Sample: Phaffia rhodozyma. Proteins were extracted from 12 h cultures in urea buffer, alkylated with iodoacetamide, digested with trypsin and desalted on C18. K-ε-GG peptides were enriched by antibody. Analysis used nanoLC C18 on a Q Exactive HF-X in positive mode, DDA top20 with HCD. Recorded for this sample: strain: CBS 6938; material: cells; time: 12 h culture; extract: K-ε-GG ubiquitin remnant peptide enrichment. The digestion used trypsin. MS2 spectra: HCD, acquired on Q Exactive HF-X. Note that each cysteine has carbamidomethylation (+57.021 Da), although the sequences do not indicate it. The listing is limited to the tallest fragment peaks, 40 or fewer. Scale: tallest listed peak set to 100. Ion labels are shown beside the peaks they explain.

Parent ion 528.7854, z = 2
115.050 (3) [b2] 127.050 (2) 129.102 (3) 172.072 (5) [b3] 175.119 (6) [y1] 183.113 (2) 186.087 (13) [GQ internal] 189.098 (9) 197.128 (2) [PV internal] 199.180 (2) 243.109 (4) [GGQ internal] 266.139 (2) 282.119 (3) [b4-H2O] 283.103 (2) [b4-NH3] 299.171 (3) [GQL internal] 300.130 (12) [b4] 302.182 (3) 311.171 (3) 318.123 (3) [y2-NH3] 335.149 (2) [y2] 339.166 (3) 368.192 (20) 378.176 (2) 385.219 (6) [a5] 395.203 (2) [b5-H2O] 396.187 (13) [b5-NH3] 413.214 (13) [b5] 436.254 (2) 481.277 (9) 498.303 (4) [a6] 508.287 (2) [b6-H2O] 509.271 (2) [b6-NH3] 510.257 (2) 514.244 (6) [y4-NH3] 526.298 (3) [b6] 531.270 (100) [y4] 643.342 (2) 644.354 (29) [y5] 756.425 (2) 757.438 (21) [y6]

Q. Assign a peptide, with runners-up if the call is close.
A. GGGQLIPVCR, 0.99